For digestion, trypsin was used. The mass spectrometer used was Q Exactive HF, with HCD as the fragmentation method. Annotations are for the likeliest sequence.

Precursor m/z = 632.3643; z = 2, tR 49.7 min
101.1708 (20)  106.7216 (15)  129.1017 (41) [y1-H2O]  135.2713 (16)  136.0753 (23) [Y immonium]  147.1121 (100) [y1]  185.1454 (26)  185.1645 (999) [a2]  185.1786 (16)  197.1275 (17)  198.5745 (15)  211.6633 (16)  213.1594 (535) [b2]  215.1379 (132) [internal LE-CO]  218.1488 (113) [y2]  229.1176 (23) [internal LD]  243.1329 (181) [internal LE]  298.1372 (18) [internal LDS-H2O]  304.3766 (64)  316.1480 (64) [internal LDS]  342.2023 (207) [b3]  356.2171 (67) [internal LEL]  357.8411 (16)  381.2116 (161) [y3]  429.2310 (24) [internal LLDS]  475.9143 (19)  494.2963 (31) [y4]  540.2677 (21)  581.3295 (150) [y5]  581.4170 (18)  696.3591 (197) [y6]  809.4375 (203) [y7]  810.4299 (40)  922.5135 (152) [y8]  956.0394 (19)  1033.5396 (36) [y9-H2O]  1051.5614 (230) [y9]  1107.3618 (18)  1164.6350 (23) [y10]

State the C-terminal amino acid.
K (lysine).

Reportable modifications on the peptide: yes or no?
No.

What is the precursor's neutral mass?
Multiplying (m/z − 1.00728) by 2 gives a neutral mass of 1262.714 Da.

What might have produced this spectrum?
VLELLDSLYAK (very high)

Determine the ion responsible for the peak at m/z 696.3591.
m/z 696.3591 is labelled y6, which refers to the last 6 residues (DSLYAK), charge 1+.

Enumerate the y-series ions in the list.
y1, y2, y3, y4, y5, y6, y7, y8, y9 and y10.

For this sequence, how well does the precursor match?
The theoretical value, m/z 632.3634, yields a relative error of +1.5 ppm.